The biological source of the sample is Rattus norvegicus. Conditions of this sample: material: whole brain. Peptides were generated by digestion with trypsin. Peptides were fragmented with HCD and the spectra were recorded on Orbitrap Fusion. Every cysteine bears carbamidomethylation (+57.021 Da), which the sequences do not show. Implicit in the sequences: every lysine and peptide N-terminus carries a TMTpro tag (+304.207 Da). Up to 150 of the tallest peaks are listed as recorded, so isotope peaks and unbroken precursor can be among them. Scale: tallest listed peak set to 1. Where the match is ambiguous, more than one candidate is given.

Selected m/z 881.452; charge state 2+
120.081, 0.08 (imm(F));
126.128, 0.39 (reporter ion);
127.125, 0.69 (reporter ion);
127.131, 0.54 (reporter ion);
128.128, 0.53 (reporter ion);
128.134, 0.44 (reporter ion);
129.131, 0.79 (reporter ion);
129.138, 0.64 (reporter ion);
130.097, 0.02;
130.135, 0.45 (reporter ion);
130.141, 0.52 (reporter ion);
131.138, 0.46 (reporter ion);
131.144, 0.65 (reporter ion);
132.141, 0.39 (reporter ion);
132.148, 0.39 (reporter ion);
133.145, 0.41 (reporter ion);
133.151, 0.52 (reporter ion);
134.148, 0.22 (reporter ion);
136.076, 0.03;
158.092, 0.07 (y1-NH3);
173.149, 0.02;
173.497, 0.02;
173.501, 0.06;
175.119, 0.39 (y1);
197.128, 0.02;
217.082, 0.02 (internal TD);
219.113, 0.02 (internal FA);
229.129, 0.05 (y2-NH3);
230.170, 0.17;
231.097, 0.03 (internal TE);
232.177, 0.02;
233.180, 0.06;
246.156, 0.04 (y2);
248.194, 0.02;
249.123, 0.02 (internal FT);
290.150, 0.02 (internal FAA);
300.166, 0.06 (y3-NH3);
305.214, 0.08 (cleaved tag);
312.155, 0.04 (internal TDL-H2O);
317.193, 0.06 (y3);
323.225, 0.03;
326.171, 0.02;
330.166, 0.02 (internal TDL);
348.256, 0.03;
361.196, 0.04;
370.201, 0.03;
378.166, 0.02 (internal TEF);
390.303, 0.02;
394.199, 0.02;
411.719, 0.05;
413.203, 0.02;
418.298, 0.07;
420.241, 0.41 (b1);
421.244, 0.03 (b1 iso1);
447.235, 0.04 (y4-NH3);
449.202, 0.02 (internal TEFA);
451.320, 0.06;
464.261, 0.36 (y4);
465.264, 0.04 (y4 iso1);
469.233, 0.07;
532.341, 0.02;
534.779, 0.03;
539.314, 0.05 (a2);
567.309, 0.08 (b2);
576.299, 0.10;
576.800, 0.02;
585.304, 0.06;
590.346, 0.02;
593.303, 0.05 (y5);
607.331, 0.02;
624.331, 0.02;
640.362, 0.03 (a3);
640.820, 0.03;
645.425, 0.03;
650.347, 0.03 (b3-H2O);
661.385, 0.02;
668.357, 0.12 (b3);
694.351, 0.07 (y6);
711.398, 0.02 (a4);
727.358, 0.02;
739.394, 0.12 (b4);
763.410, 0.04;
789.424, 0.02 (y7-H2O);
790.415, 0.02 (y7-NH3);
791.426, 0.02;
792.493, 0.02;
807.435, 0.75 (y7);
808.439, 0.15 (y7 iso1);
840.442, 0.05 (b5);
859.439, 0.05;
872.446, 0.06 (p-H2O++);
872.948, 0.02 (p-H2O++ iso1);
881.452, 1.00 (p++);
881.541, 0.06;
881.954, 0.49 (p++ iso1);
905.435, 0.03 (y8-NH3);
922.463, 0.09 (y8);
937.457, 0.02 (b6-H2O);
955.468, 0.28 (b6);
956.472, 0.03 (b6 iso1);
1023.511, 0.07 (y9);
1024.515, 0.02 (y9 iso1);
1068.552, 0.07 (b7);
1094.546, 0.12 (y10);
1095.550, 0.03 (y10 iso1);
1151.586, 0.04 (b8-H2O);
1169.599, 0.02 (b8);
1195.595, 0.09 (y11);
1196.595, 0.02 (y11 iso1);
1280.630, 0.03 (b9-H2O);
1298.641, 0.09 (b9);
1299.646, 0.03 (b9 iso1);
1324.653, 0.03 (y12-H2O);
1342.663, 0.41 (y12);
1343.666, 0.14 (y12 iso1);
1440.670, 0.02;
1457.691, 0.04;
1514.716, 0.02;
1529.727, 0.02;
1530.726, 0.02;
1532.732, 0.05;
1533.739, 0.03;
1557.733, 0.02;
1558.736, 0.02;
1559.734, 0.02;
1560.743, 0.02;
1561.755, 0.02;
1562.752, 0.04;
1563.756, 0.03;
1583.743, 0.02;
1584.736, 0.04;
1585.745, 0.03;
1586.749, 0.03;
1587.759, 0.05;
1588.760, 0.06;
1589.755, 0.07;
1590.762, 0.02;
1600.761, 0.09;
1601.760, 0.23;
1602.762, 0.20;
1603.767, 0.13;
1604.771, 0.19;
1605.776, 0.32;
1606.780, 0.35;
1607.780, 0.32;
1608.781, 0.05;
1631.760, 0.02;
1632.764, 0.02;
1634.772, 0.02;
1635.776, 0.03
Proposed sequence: DFTATDLTEFAAR
Posterior probability: 99%
Elemental formula: C72[13C]7H121N17[15N]2O26
Share of listed intensity explained: 78%
Cleavages seen: 12 of 12
Species: Rattus norvegicus
Neutral mass: 1760.889 Da